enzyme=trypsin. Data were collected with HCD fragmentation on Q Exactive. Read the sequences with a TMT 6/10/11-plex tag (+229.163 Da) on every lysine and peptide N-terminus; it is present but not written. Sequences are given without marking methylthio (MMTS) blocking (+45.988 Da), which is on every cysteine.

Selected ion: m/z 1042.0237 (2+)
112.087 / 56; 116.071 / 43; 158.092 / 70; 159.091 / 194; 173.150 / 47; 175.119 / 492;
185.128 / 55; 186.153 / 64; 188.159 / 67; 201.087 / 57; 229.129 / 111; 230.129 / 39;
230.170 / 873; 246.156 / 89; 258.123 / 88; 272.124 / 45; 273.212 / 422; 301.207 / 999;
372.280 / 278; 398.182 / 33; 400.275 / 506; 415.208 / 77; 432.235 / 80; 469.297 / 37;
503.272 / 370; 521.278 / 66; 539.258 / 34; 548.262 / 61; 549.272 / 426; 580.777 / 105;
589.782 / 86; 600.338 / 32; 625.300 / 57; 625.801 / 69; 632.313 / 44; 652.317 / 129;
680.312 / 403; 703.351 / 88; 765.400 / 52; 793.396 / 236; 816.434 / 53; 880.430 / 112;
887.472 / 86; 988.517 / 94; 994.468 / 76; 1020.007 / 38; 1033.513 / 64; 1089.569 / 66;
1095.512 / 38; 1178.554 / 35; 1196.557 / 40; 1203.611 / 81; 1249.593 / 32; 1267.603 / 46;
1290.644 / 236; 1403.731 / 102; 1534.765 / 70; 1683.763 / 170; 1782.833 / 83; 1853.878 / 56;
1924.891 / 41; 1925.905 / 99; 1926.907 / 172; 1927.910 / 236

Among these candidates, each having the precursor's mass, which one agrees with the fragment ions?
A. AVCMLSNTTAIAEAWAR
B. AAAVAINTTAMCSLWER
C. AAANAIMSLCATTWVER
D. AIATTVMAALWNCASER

A, sequence AVCMLSNTTAIAEAWAR.

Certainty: 0.99
Peak assignments: y1 (175.119); y2 (246.156); y3 (432.235); y4 (503.272); y5 (632.313); y6 (703.351); y7 (816.434); y8 (887.472); y9 (988.517); y10 (1089.569); y11 (1203.611); y12 (1290.644); y13 (1403.731); y14 (1534.765); y15 (1683.763); y16 (1782.833); b1 (301.207); b2 (400.275); b3 (549.272); b4 (680.312); b5 (793.396); b6 (880.430); b7 (994.468); b8 (1095.512); b9 (1196.557); b10 (1267.603); y1-NH3 (158.092); y2-NH3 (229.129); y3-NH3 (415.208); b9-H2O (1178.554); b10-H2O (1249.593); a1 (273.212); a2 (372.280); a3 (521.278); a4 (652.317); a5 (765.400); precursor-NH3^2 (1033.513); internal AI (185.128); internal AE (201.087); internal AW-CO (230.129); internal AW (258.123); internal AEA (272.124); immonium R-NH3 (112.087); immonium W (159.091); intact tag (230.170)